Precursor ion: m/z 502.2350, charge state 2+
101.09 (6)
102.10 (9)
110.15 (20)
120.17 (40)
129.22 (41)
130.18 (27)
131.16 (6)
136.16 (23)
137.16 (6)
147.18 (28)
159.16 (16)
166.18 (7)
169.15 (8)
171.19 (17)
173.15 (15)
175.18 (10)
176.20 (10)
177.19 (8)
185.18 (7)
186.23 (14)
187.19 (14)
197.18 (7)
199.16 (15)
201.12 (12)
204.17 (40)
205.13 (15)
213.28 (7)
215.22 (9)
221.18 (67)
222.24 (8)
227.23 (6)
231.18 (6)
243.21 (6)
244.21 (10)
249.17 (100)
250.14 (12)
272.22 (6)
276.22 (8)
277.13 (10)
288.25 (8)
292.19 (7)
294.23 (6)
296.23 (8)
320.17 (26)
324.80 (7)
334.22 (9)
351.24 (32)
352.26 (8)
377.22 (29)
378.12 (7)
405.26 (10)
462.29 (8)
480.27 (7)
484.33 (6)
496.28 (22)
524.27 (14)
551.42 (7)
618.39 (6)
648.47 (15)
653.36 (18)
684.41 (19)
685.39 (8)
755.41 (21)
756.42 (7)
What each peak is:
147.18 → y1
204.17 → y2
351.24 → y3
480.27 → y4
684.41 → y6
755.41 → y7
249.17 → b2
320.17 → b3
377.22 → b4
524.27 → b5
653.36 → b6
129.22 → y1-H2O
186.23 → y2-H2O
334.22 → y3-NH3
462.29 → y4-H2O
231.18 → b2-H2O
221.18 → a2
292.19 → a3
496.28 → a5
110.15 → immonium H
120.17 → immonium F
352.26 → y3 13C
378.12 → b4 13C
685.39 → y6 13C
756.42 → y7 13C
Proposed peptide: [Gln->pyro-Glu]-QHAGFEFGK (prob. 99%)
Molecular formula: C47H62N12O13 | Calculated mass: 1002.4559 Da | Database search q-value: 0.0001

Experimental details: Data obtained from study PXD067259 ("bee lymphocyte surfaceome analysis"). Derived from Apis mellifera. Experimental condition: material: hemocytes; extract: cell-surface tryptic shaving peptides. The peptides come from proteins digested with trypsin. Precursors were fragmented using HCD; instrument: Orbitrap Exploris 240. Fragment m/z values are accurate only to about 0.5.